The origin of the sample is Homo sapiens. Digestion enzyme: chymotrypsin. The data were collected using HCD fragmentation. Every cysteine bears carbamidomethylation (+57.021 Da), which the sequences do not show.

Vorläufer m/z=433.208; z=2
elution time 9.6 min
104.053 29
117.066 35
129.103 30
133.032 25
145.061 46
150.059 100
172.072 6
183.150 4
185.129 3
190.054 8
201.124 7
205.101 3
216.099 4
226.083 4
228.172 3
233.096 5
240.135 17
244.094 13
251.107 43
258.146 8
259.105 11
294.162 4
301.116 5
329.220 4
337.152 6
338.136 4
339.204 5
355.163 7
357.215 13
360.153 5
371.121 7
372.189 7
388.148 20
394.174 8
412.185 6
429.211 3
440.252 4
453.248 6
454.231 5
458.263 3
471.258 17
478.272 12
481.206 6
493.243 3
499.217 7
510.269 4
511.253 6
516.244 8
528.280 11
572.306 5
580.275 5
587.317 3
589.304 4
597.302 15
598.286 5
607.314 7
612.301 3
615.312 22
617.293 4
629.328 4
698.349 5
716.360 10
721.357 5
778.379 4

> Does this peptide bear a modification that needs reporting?
No, nothing to report.

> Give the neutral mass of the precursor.
Neutral mass = 2 × (m/z − 1.00728) = 864.401 Da.

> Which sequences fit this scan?
SGNEKVTM
Assignment confidence: almost certain

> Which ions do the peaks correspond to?
y1 150.059
y2 251.107
y4 478.272
y5 607.314
y6 721.357
y7 778.379
b2 145.061
b3 259.105
b4 388.148
b5 516.244
b6 615.312
b7 716.360
y2-H2O 233.096
y5-H2O 589.304
b4-NH3 371.121
b5-NH3 499.217
b6-H2O 597.302
b6-NH3 598.286
b7-H2O 698.349
a2 117.066
a4 360.153
a6 587.317
internal GN 172.072
internal VT 201.124
internal NE-CO 216.099
internal NE-H2O 226.083
internal KV 228.172
internal EK-H2O 240.135
internal NE 244.094
internal EK 258.146
internal GNE 301.116
internal KVT 329.220
internal EKV-H2O 339.204
internal EKV 357.215
internal NEK 372.189
internal GNEK 429.211
internal EKVT 458.263
internal NEKV 471.258
imm(M) 104.053

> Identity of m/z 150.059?
The signal at m/z 150.059 corresponds to y1, namely the last residue (M), charge 1+.

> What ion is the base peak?
Assignment for m/z 150.059: y1, i.e. the last residue (M), charge 1+.

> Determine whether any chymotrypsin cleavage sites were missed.
None were missed.